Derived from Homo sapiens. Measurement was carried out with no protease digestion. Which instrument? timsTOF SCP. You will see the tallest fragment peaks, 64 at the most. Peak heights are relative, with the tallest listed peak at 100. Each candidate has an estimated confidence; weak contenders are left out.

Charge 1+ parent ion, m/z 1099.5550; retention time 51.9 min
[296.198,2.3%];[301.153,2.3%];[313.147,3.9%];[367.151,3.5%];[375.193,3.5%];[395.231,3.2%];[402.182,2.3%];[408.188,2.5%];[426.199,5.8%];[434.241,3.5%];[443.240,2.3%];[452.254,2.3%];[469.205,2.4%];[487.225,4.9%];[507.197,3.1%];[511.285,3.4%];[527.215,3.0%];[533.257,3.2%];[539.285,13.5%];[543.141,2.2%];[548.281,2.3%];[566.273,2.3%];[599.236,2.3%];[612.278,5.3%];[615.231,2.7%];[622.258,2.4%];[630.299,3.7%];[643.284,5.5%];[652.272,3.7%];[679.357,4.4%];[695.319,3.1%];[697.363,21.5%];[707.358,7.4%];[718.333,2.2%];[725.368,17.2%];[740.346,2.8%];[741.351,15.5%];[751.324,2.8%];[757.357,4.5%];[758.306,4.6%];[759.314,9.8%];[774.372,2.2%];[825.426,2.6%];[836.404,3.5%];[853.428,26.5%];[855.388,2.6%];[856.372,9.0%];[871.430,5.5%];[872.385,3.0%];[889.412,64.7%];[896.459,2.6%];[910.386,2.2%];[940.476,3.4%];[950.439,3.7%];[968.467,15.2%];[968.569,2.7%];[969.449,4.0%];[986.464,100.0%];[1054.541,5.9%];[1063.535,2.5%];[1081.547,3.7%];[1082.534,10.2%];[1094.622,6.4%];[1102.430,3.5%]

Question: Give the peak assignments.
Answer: 375.193 y3, 395.231 b4, 402.182 SWQ internal, 426.199 PPSGS internal, 434.241 b5-H2O, 452.254 b5, 511.285 a6, 539.285 b6, 612.278 PPSGSW internal, 630.299 y5-H2O, 643.284 PSGSWQ internal, 697.363 a7, 707.358 b7-H2O, 725.368 b7, 825.426 a8, 836.404 b8-NH3, 853.428 b8, 872.385 y8-NH3, 889.412 y8, 950.439 b9-H2O, 969.449 y9-NH3, 986.464 y9, 1081.547 precursor-H2O, 1082.534 precursor-NH3

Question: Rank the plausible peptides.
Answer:
1) LPPSGSWQDL - 0.99

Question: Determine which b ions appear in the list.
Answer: b4, b5, b6, b7 and b8.

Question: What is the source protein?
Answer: Serine/arginine-rich splicing factor 1 (SRSF1, Q07955), residues 128 to 137; number of other genes with the same peptide: 1.

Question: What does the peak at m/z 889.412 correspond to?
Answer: m/z: 889.412 | Ion: y8 | Description: the last 8 residues (PSGSWQDL), charge 1+

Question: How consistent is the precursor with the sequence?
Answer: Calculated m/z: 1099.5419; error: +12.0 ppm.